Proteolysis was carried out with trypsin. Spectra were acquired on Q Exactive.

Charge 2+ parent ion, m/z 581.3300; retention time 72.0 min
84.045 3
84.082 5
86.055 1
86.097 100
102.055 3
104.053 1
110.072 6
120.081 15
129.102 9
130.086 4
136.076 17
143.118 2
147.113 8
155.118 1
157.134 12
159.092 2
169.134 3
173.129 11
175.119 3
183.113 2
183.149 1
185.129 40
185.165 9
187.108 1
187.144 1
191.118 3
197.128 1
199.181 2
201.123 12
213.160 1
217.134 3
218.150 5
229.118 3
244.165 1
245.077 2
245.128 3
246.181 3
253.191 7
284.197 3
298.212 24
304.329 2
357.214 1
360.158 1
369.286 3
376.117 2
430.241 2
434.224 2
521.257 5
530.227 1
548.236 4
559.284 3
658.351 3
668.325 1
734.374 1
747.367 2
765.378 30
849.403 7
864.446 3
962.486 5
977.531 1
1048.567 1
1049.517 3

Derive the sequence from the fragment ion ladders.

Converting the precursor at m/z 581.3300 (2+) to neutral mass gives 1160.645 Da.

y series, reading in from the C-terminus, initial value water plus a proton (19.018):
y1 147.113: +128.095 = K
y2 218.150: +71.037 = A
y4 434.224: +216.074 = a gap, perhaps D + T, or E + S
y5 521.257: +87.033 = S
y6 668.325: +147.068 = F
y7 765.378: +97.053 = P
y8 864.446: +99.068 = V
y9 977.531: +113.085 = L/I
y10 1048.567: +71.036 = A
Delta (MH+ - last y): 113.09 = L/I

In the b series, reading runs from the N-terminus and begins at a proton (1.007):
b2 185.129: +184.122 = a gap, perhaps A + L/I
b3 298.212: +113.083 = L/I

These steps get as far as LALVPFS<216.074>AK, leaving the gaps open. L stands for leucine or isoleucine, which have the same mass.

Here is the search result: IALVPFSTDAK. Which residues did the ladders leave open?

- TD: calculated 216.075, observed 216.074
The peptide's calculated mass is 1160.644 Da.

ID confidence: very high, 99%
Peak assignments: y1 +K at 147.113 | y2 +A at 218.150 | y4 +TD at 434.224 | y5 +S at 521.257 | y6 +F at 668.325 | y7 +P at 765.378 | y8 +V at 864.446 | y9 +L at 977.531 | y10 +A at 1048.567 | b2 +IA at 185.129 | b3 +L at 298.212 | y1-H2O at 129.102 | y1-NH3 at 130.086 | y2-NH3 at 201.123 | y7-H2O at 747.367 | a2 at 157.134 | int VP-CO at 169.134 | int LV-CO at 185.165 | int VP at 197.128 | int LV at 213.160 | int PF-CO at 217.134 | int PF at 245.128 | int ALV at 284.197 | int PFSTD at 548.236 | Imm-K-NH3 at 84.082 | Imm-L/I at 86.097 | Imm-F at 120.081